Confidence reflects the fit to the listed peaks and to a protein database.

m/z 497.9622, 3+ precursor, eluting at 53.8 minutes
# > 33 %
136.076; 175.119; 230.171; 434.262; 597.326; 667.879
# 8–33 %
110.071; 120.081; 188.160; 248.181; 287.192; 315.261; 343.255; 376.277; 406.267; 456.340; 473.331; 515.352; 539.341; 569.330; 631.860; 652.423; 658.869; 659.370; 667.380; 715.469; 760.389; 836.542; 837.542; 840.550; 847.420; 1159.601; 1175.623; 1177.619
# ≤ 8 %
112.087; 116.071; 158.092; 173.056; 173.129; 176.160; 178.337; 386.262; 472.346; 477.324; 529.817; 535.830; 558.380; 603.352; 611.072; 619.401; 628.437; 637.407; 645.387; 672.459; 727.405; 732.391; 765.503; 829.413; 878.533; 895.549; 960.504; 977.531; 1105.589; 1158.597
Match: (tmt)-GFYYSLK(tmt)R 99%
Modifications: a TMT 6/10/11-plex tag on the N-terminus and a TMT 6/10/11-plex tag on K7
Calculated monoisotopic mass: 1490.8651 Da
Bonds covered: 7 of 7
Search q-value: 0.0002
Protein match: Microfibril-associated glycoprotein 4 (MFAP4, P55083)
Observed mass: 1490.865 Da
Peak assignments:
ion	m/z
imm. R-NH3	112.087
imm. F	120.081
imm. Y	136.076
y1-NH3	158.092
y1	175.119
intact tag	230.171
b1	287.192
a2	406.267
b2	434.262
y2-NH3	515.352
y6(2+)	529.817
internal-SLK(tmt)	558.380
a3	569.330
b3	597.326
y7(2+)	603.352
y3-NH3	628.437
y4-NH3	715.469
a4	732.391
b4	760.389
b5-H2O	829.413
b5	847.420
y5-NH3	878.533
y5	895.549
b6	960.504

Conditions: The material is from Homo sapiens. The sample: material: lower extremity artery. Peptides were generated by digestion with trypsin. Which instrument and fragmentation? TripleTOF 5600 and HCD.